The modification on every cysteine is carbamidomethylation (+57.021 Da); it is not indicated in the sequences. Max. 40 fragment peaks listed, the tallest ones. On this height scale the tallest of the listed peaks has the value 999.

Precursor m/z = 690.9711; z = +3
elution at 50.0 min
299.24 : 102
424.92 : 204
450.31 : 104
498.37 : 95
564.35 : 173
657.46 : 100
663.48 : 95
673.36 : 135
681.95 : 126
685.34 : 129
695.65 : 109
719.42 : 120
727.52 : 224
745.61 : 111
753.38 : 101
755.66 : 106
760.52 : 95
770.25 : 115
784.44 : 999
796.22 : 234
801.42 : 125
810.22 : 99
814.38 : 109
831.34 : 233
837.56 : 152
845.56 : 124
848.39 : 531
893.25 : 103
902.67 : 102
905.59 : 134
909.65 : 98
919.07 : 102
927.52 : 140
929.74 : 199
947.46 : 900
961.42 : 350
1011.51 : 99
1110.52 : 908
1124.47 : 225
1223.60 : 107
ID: CKDNSNEIYYGYNGAFR
Probability: 99%
Other possibilities: none
Modified residues: only the fixed ones
Calculated monoisotopic mass: 2069.8901 Da
Matched intensity: 61%
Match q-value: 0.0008
Neutral mass: 2069.891 Da
Fragment annotation:
299.24 : 102 [unassigned]
424.92 : 204 [b7++]
450.31 : 104 [y4]
498.37 : 95 [unassigned]
564.35 : 173 [y5]
657.46 : 100 [unassigned]
663.48 : 95 [unassigned]
673.36 : 135 [unassigned]
681.95 : 126 [unassigned]
685.34 : 129 [precursor-H2O+++]
695.65 : 109 [unassigned]
719.42 : 120 [b6]
727.52 : 224 [y6]
745.61 : 111 [b12-H2O++]
753.38 : 101 [unassigned]
755.66 : 106 [unassigned]
760.52 : 95 [unassigned]
770.25 : 115 [unassigned]
784.44 : 999 [y7]
796.22 : 234 [unassigned]
801.42 : 125 [unassigned]
810.22 : 99 [unassigned]
814.38 : 109 [unassigned]
831.34 : 233 [unassigned]
837.56 : 152 [unassigned]
845.56 : 124 [unassigned]
848.39 : 531 [b7]
893.25 : 103 [unassigned]
902.67 : 102 [unassigned]
905.59 : 134 [unassigned]
909.65 : 98 [unassigned]
919.07 : 102 [unassigned]
927.52 : 140 [unassigned]
929.74 : 199 [unassigned]
947.46 : 900 [y8]
961.42 : 350 [b8]
1011.51 : 99 [unassigned]
1110.52 : 908 [y9]
1124.47 : 225 [b9]
1223.60 : 107 [y10]

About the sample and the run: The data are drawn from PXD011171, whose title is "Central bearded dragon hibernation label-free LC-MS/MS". Organism of origin: Pogona vitticeps. Protein cleavage by trypsin. MS used: Orbitrap Fusion Lumos. Expect fragment mass errors of up to 0.5 m/z.